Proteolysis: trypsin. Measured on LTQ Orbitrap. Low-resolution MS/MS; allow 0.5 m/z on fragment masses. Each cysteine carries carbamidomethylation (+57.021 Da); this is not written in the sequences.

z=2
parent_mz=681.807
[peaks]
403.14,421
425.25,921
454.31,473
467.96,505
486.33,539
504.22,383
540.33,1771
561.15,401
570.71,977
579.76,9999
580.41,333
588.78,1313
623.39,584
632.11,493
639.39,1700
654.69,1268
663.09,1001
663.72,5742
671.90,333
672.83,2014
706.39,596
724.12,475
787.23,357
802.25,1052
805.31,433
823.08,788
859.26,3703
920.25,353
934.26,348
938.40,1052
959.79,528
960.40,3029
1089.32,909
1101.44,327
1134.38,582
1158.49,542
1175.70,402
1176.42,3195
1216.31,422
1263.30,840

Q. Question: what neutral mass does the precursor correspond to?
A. In daltons, 1361.599, from (m/z − 1.00728) × 2.

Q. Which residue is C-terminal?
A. K, that is, lysine.

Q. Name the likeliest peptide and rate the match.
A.
- VSSETGYVDYDK (confidence 0.99)

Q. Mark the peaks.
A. 579.76: y10-H2O^2, 859.26: y7, 1176.42: y10, 960.40: y8, 672.83: parent-H2O^2, 540.33: y4, 639.39: y5, 588.78: y10^2, 802.25: y6, 938.40: b9, 425.25: y3, 1089.32: y9, 1263.30: y11, 706.39: b7-H2O, 1158.49: y10-H2O, 486.33: b5-H2O, 632.11: y11^2, 724.12: b7, 805.31: b8-H2O, 1216.31: b11, 403.14: b4, 561.15: b6, 504.22: b5, 920.25: b9-H2O, 1101.44: b10

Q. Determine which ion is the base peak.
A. m/z 579.76 is assigned as y10-H2O^2, that is, the last 10 residues (SETGYVDYDK), charge 2+ after loss of water.